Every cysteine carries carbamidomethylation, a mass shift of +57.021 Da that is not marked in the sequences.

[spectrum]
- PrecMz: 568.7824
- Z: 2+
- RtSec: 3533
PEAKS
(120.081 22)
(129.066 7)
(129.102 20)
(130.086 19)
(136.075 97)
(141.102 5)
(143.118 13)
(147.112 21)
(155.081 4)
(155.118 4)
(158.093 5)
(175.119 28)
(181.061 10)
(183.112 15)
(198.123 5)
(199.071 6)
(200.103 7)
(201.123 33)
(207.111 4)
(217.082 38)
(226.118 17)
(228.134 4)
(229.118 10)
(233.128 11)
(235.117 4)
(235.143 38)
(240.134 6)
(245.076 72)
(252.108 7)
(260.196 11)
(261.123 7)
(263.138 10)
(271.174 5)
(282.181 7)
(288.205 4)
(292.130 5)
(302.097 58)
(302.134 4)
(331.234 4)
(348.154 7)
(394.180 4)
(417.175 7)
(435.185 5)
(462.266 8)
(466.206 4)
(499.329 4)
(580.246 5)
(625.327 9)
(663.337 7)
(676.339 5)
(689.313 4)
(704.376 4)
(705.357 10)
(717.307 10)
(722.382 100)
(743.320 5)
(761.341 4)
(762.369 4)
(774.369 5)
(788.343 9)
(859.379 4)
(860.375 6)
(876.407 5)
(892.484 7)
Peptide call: DEGIPYSSIR - 99%
Molecular formula: C49H77N13O18 | Matched intensity: 59% | Protein match: Protein translocase subunit SecD (secD, B4EU15) | Neutral mass: 1135.550 Da
Peaks accounted for:
136.08,Imm-Y
158.09,y1-17
175.12,y1
183.11,int. SI-18
201.12,int. SI
217.08,a2
233.13,int. PY-28
245.08,b2
261.12,int. PY
271.17,y2-17
288.21,y2
302.10,b3
348.15,int. PYS
435.19,int. PYSS
462.27,y4
625.33,y5
704.38,y6-18
705.36,y6-17
722.38,y6
892.48,y8

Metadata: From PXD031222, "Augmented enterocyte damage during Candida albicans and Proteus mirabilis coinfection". Organisms in this study: Candida albicans and Proteus mirabilis HI4320. Recorded for this sample: strain: HI4320; medium: KBM cell culture medium; treatment: none (unconditioned medium); time: 5 h. Enzyme used for proteolysis: trypsin. Instrument: Q Exactive HF.